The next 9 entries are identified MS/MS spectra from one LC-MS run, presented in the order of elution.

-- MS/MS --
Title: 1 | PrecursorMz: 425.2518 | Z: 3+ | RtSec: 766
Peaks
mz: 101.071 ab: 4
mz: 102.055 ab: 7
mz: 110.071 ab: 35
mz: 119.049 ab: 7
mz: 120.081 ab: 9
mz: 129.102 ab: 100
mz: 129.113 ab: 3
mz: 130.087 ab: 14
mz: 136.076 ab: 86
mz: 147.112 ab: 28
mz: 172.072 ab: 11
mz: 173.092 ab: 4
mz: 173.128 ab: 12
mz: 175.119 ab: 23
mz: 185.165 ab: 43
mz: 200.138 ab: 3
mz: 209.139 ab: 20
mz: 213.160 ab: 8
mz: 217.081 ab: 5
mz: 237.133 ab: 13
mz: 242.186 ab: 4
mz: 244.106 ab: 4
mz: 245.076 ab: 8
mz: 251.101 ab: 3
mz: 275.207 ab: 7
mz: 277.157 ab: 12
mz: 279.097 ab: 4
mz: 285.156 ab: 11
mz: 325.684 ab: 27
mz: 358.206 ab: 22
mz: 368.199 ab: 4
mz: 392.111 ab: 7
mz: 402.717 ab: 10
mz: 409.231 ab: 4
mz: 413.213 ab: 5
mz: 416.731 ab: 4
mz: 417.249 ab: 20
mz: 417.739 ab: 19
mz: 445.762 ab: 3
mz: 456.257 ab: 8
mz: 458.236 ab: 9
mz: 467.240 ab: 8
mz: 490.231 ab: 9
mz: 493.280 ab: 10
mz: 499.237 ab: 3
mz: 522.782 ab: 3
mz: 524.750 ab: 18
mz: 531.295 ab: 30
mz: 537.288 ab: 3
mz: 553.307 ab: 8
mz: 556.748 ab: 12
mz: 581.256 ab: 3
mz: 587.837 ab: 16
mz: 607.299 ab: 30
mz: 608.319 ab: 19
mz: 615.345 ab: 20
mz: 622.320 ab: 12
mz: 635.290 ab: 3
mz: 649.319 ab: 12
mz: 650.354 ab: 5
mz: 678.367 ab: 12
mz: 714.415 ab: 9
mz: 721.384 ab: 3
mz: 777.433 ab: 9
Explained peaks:
- 129.102: y1-H2O
- 185.165: a2
- 110.071: immonium H
- 531.295: y9 2+
- 147.112: y1
- 587.837: y10 2+
- 130.087: y1-NH3
- 678.367: y5
- 285.156: int. IGN
- 777.433: y6
- 213.160: b2
- 102.055: immonium E
- 413.213: y3
- 242.186: a3
- 522.782: y9-NH3 2+
- 445.762: y7 2+
Peptide candidates:
* VIGNLVHKHEK | 0.99

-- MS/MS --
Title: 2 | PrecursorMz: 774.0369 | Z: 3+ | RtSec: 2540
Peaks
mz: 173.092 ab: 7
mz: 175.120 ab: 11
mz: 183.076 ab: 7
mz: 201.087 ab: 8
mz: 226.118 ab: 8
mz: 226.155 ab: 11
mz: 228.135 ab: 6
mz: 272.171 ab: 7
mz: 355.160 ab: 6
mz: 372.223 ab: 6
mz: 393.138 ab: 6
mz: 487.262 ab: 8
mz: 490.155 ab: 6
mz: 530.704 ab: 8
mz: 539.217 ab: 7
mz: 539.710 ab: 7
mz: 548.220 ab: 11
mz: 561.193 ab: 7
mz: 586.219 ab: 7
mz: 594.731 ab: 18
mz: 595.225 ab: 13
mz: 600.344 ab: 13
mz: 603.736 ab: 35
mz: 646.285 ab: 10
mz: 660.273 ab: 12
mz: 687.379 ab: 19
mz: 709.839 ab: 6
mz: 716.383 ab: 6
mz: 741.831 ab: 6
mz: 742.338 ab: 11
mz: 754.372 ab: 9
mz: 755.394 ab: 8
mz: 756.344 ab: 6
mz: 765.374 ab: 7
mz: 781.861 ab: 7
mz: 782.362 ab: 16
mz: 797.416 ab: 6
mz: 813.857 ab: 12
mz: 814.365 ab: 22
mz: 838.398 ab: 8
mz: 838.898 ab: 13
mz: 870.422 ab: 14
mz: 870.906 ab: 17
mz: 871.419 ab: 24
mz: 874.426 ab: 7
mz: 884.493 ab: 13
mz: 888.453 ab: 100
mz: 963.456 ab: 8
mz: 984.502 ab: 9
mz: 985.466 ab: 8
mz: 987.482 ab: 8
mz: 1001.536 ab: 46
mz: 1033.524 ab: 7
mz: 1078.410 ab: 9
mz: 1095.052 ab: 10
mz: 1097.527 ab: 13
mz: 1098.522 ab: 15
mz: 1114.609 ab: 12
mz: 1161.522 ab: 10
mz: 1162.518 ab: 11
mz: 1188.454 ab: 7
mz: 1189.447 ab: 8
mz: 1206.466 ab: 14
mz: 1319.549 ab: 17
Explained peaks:
- 888.453: y8
- 1001.536: y9
- 603.736: b10 2+
- 871.419: y8-NH3
- 687.379: y6
- 594.731: b10-H2O 2+
- 1319.549: b11
- 1206.466: b10
- 595.225: b10-NH3 2+
- 600.344: y5
- 660.273: b11 2+
- 1114.609: y10
- 175.120: y1
- 984.502: y9-NH3
- 1078.410: b9
- 487.262: y4
- 530.704: b9-H2O 2+
- 201.087: b2
- 1189.447: b10-NH3
- 539.710: b9 2+
- 272.171: y2
- 183.076: b2-H2O
- 1188.454: b10-H2O
- 173.092: a2
- 228.135: int. IN
Peptide candidates:
* EAESERM(+15.99)DNQLINSSLNTPR | 0.90

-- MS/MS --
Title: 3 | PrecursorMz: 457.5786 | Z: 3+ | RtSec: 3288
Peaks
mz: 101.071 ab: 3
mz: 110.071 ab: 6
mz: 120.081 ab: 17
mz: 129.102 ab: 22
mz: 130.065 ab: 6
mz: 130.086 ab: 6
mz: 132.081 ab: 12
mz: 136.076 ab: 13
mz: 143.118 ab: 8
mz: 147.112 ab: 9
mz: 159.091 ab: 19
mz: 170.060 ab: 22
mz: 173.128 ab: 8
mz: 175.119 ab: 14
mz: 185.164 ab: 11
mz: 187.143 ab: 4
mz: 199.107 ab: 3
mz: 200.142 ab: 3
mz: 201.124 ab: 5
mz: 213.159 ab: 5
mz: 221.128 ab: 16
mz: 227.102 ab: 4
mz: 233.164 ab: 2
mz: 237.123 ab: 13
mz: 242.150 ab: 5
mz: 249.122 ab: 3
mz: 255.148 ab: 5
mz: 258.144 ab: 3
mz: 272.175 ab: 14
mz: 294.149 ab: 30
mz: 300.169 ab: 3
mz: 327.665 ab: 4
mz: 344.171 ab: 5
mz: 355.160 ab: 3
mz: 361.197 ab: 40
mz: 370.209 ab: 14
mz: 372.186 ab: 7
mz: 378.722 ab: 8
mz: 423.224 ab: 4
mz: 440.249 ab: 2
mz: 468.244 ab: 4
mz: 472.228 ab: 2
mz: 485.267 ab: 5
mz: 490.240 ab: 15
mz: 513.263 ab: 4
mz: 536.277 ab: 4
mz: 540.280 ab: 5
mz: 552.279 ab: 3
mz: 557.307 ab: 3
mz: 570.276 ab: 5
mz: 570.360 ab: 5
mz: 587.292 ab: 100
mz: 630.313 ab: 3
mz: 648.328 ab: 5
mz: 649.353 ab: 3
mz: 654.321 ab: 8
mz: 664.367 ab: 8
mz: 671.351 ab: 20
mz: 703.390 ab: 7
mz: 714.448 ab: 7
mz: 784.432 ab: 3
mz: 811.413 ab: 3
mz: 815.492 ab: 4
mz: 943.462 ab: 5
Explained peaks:
- 587.292: y4
- 361.197: y2
- 294.149: y4 2+
- 671.351: b5
- 159.091: immonium W
- 490.240: y3
- 272.175: a2
- 175.119: y1
- 654.321: b5-NH3
- 372.186: int. KEN
- 943.462: y7
- 485.267: int. IKEN
- 344.171: y2-NH3
- 540.280: b4-NH3
- 227.102: int. PE
- 536.277: y8 2+
- 327.665: b5-NH3 2+
- 199.107: int. PE-CO
- 557.307: b4
- 258.144: int. KE
- 784.432: b6
- 300.169: b2
- 472.228: y3-H2O
Peptide candidates:
* WIKENIPEWR | 0.99

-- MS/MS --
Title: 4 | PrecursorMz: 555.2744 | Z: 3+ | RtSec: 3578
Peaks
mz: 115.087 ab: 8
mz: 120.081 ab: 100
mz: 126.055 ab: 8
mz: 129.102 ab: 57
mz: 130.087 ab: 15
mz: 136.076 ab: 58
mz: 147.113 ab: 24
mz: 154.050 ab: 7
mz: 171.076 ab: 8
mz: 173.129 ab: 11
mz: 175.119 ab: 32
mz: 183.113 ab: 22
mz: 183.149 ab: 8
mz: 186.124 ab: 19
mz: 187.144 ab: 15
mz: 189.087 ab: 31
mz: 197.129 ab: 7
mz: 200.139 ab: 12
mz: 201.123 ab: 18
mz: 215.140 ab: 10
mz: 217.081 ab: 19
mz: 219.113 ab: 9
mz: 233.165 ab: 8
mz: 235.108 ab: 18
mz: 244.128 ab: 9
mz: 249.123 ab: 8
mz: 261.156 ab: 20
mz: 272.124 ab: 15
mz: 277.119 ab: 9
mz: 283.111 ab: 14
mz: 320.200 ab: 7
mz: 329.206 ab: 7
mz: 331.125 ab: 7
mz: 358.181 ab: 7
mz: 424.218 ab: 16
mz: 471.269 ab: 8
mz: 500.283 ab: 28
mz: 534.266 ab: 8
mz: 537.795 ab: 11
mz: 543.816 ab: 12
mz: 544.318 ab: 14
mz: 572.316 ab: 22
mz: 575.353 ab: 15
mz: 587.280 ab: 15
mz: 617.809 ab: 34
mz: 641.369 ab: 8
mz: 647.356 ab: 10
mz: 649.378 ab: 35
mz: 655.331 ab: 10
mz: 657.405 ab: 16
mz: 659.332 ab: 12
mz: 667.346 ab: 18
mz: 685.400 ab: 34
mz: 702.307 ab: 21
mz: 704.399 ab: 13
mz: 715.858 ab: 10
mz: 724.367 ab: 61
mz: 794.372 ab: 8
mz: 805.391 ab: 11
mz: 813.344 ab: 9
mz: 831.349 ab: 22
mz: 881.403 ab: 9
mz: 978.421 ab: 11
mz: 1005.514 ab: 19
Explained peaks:
- 120.081: immonium F
- 724.367: y11 2+
- 617.809: y9 2+
- 175.119: y1
- 189.087: a2
- 217.081: b2
- 667.346: y10 2+
- 805.391: y6
- 537.795: y8 2+
- 715.858: y11-NH3 2+
- 331.125: b3
Peptide candidates:
* SENVC(+57.02)LRPWAFER | 0.90
Further peaks fit a co-eluting peptide: SNRLTLFEDYYNK [z=3] - y1 147.113, y2 261.156, b3 358.181, y3 424.218, b4 471.269, b5 572.316, y4 587.280, b6 685.400, y5 702.307, y6 831.349, y7 978.421

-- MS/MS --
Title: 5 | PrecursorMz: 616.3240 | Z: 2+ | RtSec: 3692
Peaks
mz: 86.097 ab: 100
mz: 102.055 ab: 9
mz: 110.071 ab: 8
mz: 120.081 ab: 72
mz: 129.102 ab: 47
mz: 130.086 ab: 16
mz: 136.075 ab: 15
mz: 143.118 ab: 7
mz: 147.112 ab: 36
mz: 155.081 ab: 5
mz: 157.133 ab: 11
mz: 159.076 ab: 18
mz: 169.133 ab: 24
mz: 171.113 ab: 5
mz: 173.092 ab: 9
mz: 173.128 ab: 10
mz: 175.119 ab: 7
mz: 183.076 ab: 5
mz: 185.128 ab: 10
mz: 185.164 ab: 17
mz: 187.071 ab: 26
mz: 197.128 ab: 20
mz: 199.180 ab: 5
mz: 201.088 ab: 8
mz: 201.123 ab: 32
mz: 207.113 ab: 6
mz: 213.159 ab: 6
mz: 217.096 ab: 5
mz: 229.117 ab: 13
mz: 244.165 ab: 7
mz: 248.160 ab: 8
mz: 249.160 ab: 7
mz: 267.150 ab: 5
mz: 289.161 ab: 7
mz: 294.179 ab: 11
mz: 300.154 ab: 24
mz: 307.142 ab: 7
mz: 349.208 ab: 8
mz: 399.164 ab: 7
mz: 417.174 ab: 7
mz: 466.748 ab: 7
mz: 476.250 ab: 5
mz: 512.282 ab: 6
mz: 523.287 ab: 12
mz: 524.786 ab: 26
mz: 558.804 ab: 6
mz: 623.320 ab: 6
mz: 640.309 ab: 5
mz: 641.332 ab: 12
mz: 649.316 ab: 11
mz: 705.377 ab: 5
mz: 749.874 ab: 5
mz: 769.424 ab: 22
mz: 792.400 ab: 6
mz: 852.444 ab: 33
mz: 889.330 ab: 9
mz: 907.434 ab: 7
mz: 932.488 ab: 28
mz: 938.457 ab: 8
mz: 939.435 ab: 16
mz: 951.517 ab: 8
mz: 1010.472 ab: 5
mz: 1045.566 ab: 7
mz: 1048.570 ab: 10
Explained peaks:
- 86.097: immonium L/I
- 120.081: immonium F
- 129.102: y1-H2O
- 147.112: y1
- 932.488: y7
- 187.071: b2
- 300.154: b3
- 769.424: y6
- 159.076: a2
- 130.086: y1-NH3
- 136.075: immonium Y
- 523.287: y8 2+
- 641.332: y5
- 294.179: y2
- 157.133: int. AL-CO
- 185.128: int. AL
- 102.055: immonium E
- 938.457: b8
- 1045.566: y8
- 466.748: y7 2+
- 512.282: y4
- 623.320: y5-H2O
- 558.804: y9 2+
- 476.250: int. KEFA
Peptide candidates:
* DALYKEFAFK | 0.99

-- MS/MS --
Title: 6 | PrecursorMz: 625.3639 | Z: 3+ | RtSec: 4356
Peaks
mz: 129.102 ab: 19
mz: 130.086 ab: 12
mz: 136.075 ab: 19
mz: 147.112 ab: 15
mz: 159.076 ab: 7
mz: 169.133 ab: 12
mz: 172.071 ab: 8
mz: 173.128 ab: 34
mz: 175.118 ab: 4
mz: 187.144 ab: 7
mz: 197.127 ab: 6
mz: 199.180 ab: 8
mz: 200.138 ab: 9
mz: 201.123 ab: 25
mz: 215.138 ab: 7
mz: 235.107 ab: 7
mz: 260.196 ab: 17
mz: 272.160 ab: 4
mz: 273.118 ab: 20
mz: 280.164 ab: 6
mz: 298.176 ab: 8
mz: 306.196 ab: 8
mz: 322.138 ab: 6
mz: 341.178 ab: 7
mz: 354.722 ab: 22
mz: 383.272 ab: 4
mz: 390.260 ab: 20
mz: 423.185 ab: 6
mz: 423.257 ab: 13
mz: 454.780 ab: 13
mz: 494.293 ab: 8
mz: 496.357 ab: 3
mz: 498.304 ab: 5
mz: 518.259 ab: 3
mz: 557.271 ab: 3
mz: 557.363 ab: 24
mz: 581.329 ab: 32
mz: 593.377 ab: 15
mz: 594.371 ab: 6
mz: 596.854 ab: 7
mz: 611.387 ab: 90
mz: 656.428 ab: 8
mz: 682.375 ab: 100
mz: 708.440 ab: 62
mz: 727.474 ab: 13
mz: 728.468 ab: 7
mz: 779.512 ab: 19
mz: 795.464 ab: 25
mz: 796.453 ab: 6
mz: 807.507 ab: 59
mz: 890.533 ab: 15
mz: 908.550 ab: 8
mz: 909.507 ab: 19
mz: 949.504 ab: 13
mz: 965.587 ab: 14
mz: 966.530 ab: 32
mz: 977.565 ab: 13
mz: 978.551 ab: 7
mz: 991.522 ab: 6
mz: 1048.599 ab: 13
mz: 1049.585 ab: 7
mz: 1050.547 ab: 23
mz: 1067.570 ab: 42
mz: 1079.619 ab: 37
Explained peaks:
- 682.375: y6
- 611.387: b5
- 708.440: b6
- 807.507: b7
- 1067.570: y10
- 1079.619: b10
- 966.530: y9
- 581.329: y5
- 795.464: y7
- 1050.547: y10-NH3
- 354.722: b6 2+
- 273.118: int. TGN
- 129.102: y1-H2O
- 136.075: immonium Y
- 779.512: a7
- 909.507: y8
- 260.196: y2
- 147.112: y1
- 890.533: b8-H2O
- 593.377: b5-H2O
- 965.587: b9
- 454.780: b8 2+
- 423.257: y3
- 949.504: y9-NH3
- 169.133: int. PV-CO
- 130.086: y1-NH3
- 494.293: y4
- 298.176: int. PVT
- 172.071: int. GN
- 908.550: b8
- 306.196: b5 2+
- 199.180: a2
- 159.076: int. TG
- 235.107: int. AY
- 187.144: int. IT-CO
- 215.138: int. IT
- 596.854: b11 2+
- 197.127: int. PV
- 423.185: int. TSAY
- 322.138: int. SAY
- 280.164: int. PVT-H2O
- 498.304: int. LRLD
- 383.272: b3
- 496.357: b4
Peptide candidates:
* ILRLDPVTGNITSAYLK | 0.99
Further peaks fit a co-eluting peptide: SLASYAVPSILK [z=2] - b2 201.123, b3 272.160, y5 557.363, y6 656.428, y7 727.474, y9 977.565, y10 1048.599

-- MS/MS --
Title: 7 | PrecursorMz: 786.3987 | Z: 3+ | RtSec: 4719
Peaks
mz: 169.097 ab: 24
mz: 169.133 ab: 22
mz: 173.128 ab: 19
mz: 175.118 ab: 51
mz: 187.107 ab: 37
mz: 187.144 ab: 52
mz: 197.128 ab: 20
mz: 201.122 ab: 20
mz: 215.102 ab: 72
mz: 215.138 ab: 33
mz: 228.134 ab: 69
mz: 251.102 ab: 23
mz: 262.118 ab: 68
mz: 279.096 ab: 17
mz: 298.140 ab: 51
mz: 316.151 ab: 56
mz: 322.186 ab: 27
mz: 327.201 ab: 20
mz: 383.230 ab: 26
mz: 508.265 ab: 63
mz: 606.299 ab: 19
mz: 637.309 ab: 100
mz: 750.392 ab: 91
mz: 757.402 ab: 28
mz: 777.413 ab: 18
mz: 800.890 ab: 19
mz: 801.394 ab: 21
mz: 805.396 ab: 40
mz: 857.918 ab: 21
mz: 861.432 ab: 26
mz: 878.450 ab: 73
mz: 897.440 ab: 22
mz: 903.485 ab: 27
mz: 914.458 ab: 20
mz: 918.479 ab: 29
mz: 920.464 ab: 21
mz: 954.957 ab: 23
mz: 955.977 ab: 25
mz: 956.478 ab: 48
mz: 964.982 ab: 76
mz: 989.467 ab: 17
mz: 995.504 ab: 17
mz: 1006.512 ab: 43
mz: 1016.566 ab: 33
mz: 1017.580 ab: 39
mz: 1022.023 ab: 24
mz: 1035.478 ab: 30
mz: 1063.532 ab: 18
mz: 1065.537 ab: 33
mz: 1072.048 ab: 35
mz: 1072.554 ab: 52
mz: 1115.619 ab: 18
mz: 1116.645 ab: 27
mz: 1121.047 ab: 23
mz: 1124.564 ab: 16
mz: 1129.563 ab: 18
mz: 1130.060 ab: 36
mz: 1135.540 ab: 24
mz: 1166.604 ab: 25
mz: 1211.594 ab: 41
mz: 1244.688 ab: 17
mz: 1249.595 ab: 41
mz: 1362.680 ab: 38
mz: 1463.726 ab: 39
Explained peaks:
- 637.309: y4
- 750.392: y5
- 964.982: y15 2+
- 878.450: y6
- 215.102: b2
- 228.134: int. LN
- 508.265: y3
- 316.151: b3
- 187.144: int. TI-CO
- 1072.554: y17 2+ 13C
- 175.118: y1
- 298.140: b3-H2O
- 956.478: y15-NH3 2+
- 1006.512: y7
- 1249.595: y9
- 1463.726: y11
- 1362.680: y10
- 187.107: a2
- 1130.060: y18 2+ 13C
- 1072.048: y17 2+
- 215.138: int. TI
- 757.402: b7
- 322.186: y2
- 861.432: y6-NH3
- 955.977: y15-H2O 2+
- 1135.540: y8
- 1121.047: y18-NH3 2+
- 801.394: y12 2+ 13C
- 857.918: y13 2+
- 914.458: y14 2+
- 197.128: int. TI-H2O
- 800.890: y12 2+
- 1129.563: y18 2+
- 1063.532: y17-NH3 2+
- 995.504: b9
Peptide candidates:
* VDTITLNHTLNEQQIEWFR | 0.99

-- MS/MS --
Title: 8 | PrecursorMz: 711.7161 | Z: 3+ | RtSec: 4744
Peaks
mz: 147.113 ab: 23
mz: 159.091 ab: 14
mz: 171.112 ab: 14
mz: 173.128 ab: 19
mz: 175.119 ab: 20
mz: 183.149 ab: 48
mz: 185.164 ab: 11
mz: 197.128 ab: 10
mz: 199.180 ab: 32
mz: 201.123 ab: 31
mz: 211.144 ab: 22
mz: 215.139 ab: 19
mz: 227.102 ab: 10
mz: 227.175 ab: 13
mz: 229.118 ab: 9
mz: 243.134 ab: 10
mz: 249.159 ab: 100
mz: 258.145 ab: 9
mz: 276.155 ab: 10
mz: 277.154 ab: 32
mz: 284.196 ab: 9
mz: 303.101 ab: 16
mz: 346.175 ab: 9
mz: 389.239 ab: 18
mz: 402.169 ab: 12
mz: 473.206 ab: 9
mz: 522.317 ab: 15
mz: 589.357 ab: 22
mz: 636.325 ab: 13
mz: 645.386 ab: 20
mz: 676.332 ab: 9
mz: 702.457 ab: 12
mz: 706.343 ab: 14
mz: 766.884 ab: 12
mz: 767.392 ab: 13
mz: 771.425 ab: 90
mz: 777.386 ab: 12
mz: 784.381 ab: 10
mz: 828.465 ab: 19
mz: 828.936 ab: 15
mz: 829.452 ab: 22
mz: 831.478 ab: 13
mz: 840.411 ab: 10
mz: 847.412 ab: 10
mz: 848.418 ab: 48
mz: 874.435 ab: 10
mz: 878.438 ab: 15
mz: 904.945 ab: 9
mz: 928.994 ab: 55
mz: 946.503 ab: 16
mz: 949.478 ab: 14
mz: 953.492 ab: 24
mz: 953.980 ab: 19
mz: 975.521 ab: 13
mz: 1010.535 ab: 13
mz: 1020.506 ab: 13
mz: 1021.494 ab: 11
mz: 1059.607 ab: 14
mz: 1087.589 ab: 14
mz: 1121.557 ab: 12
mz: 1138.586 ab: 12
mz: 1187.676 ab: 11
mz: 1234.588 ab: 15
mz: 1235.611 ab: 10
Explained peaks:
- 249.159: a2
- 771.425: y13 2+
- 928.994: y16 2+
- 277.154: b2
- 147.113: y1
- 589.357: y5
- 389.239: y3
- 828.936: y14 2+
- 1010.535: y17 2+
- 1187.676: y10
- 276.155: y2
- 346.175: b3-H2O
- 258.145: y2-H2O
Peptide candidates:
* LYSLDPEQKDELITVLEK | 0.98

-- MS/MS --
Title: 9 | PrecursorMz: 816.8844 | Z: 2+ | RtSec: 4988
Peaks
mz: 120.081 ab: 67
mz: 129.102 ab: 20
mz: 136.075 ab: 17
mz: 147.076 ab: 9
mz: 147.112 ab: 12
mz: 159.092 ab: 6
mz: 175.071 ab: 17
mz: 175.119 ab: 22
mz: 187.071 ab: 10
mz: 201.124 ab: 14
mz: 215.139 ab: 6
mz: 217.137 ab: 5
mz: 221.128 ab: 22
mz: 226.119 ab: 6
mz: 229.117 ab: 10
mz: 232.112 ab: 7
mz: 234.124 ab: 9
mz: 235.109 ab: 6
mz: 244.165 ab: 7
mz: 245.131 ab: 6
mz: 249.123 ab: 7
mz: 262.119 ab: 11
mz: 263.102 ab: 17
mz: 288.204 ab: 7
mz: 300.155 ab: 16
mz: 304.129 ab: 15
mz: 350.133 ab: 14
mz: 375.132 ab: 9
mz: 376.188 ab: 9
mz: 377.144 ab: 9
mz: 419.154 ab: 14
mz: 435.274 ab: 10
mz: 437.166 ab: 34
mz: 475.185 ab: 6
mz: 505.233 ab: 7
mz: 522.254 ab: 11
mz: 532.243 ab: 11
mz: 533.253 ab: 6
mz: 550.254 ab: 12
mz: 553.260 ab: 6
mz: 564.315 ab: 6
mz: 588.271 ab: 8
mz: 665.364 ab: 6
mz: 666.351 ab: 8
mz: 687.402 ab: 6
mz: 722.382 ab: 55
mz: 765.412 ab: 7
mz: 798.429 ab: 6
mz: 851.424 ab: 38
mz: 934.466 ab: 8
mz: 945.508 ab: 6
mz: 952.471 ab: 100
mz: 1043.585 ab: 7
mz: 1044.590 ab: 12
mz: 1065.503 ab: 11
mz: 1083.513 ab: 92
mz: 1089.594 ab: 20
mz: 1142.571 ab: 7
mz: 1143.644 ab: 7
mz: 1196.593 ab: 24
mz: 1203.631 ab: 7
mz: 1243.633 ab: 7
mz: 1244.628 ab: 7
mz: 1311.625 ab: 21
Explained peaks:
- 952.471: y8
- 1083.513: y9
- 120.081: immonium F
- 722.382: y6
- 851.424: y7
- 437.166: b4
- 1196.593: y10
- 175.119: y1
- 1311.625: y11
- 175.071: b2
- 263.102: int. FD
- 304.129: b3-H2O
- 201.124: int. DL-CO
- 419.154: b4-H2O
- 350.133: int. SFD
- 550.254: b5
- 532.243: b5-H2O
- 522.254: a5
- 1065.503: y9-H2O
- 435.274: y3
- 229.117: int. DL
- 187.071: int. EG
- 376.188: int. FDL
- 147.076: a2
- 934.466: y8-H2O
- 288.204: y2
- 235.109: int. SF
- 564.315: y4
- 665.364: y5
- 533.253: y9-H2O 2+
- 245.131: int. LM
- 217.137: int. LM-CO
Peptide candidates:
* SSFDLMTEGTEFLR | 0.99

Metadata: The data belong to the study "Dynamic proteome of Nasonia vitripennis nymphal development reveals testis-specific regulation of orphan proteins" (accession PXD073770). The specimen is from Nasonia vitripennis. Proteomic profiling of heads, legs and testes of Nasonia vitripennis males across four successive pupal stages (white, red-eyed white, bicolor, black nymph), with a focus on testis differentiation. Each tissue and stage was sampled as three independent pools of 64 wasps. Cleaved with trypsin. MS/MS acquired on Q Exactive HF.